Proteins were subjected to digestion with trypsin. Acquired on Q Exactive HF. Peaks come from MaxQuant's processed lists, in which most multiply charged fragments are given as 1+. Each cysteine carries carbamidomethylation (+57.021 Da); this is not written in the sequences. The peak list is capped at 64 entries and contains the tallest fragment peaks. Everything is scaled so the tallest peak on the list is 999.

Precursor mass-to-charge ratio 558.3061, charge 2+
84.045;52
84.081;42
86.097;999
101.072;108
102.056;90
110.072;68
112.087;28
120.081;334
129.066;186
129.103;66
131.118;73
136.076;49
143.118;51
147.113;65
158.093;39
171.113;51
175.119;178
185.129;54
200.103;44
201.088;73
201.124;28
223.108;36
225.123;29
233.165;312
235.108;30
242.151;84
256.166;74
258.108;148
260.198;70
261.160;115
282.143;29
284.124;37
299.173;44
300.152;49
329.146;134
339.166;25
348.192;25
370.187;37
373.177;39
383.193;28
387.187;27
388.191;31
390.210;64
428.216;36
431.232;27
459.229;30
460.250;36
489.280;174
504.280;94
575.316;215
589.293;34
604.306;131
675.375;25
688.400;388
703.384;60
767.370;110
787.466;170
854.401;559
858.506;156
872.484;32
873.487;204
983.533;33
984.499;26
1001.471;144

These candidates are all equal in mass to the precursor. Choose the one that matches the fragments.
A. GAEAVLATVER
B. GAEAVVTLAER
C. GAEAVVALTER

Answer A: GAEAVLATVER. Matched b and y ions: 10 for A, 8 for B and 8 for C.

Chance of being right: 99%
Assigned peaks: 86.10: imm(L/I); 688.40: y_6; 575.32: y_5; 129.07: b_2; 175.12: y_1; 787.47: y_7; 858.51: y_8; 258.11: b_3; 329.15: b_4; 101.07: a_2; 504.28: y_4; 102.06: imm(E); 201.09: int. AE; 185.13: int. LA; 84.05: imm(E-H2O); 171.11: int. AV; 143.12: int. AV-CO; 158.09: y_1-NH3; 428.22: b_5; 112.09: imm(R-NH3); 201.12: int. TV